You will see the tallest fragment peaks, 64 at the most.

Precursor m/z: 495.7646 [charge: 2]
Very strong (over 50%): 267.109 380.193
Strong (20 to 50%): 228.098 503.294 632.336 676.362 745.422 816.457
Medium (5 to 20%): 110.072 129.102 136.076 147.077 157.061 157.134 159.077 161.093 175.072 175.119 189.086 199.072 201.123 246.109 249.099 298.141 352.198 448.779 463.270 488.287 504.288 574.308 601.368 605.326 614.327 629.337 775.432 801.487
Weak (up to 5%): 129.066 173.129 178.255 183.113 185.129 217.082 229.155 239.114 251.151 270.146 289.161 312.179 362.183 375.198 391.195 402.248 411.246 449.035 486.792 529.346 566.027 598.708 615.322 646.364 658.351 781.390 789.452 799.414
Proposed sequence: SSALETINR - confident
Elemental formula: C40H71N13O16 | Monoisotopic mass: 989.5142 Da | Error: +0.5 ppm | Matched intensity: 33% | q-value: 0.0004 | Observed mass: 989.515 Da
Interpreted peaks:
* 147.08 = a(2)
* 157.06 = b(2)-H2O
* 175.07 = b(2)
* 175.12 = y(1)
* 228.10 = b(3)-H2O
* 246.11 = b(3)
* 289.16 = y(2)
* 402.25 = y(3)
* 503.29 = y(4)
* 614.33 = y(5)-H2O
* 632.34 = y(5)
* 745.42 = y(6)
* 816.46 = y(7)

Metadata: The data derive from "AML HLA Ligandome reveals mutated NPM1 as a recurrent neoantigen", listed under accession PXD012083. The sample under study is from Homo sapiens. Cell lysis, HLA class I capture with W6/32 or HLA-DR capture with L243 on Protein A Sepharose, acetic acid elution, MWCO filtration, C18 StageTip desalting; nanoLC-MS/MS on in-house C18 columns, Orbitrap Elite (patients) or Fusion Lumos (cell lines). Recorded for this sample: clinical group: acute myeloid leukemia; extract: HLA-bound peptides (immunoprecipitation). There was no protease digestion in this experiment. How were the ions fragmented? By HCD.